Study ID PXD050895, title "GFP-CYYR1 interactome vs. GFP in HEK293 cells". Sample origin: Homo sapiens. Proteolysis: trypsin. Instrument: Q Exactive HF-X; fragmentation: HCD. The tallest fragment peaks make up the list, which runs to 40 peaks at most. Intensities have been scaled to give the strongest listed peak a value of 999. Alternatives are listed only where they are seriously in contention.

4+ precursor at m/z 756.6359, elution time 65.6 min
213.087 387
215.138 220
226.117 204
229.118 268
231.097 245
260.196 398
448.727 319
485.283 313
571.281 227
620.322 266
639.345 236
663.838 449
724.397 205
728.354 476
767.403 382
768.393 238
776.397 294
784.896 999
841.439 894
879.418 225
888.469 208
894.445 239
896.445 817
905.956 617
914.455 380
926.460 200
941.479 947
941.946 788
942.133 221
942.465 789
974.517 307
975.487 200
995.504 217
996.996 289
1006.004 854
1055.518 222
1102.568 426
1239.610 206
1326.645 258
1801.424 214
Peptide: ETINKAQEVEAELLESHQEETNQLLK
Estimated probability: 0.90
Modifications: none | Elemental formula: C128H211N35O49 | Calculated monoisotopic mass: 3022.5095 Da | Bond coverage: 12 of 25 | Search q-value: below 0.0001 | Stretches of unproven order: E1-T2, I3-E8, E19-L24, L25-K26
Annotated peaks: 260.196 -> y2, 974.517 -> y8, 1102.568 -> y9, 1239.610 -> y10, 620.322 -> y10^2, 1326.645 -> y11, 663.838 -> y11^2, 728.354 -> y12^2, 841.439 -> y14^2, 905.956 -> y15^2, 941.479 -> y16^2, 1006.004 -> y17^2, 1055.518 -> y18^2, 231.097 -> b2, 914.455 -> b8, 784.896 -> b14^2, 996.996 -> y17-H2O^2, 213.087 -> b2-H2O, 639.345 -> b6-H2O, 767.403 -> b7-H2O, 768.393 -> b7-NH3, 896.445 -> b8-H2O, 448.727 -> b8-H2O^2, 995.504 -> b9-H2O, 776.397 -> b14-NH3^2, 215.138 -> int TI, 229.118 -> int EV